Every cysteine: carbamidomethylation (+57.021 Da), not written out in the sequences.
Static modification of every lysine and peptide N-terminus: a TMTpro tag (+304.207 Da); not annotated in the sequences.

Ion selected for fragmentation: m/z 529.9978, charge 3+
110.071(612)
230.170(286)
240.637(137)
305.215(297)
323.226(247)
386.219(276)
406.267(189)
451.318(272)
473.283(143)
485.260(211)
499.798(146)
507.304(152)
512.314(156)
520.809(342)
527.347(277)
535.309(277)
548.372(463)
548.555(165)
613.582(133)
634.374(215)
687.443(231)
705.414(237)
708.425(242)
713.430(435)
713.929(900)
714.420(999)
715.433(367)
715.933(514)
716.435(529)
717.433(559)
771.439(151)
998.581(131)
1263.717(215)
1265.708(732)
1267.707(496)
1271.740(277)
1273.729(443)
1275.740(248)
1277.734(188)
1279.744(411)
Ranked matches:
1. TEVHIRPK - 99%
Formula: C59[13C]14H124N16[15N]4O18
Calculated monoisotopic mass: 1586.9754 Da
Error: -2.4 ppm
Matched intensity: 28%
Protein match: Cytosol aminopeptidase (LAP3, P28838)
Position in protein: 230-237
Measured neutral mass: 1586.972 Da
Fragment assignments:
immonium H 110.071
y2 548.372
b6 2+ 520.809
intact tag 305.215
b2 535.309
y6 2+ 527.347
b4 2+ 386.219
y1 451.318
y3-NH3 687.443
b3 634.374
b1 406.267
a2 507.304
b4 771.439

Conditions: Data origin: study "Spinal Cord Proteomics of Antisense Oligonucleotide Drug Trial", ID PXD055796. The biological source of the sample is Homo sapiens. Sample details: run type: fraction series; material: spinal cord tissue; extract: high-pH reversed-phase peptide fraction; fraction: 05. Protease used: trypsin. Instrument used: Orbitrap Astral. Fragmentation used: HCD.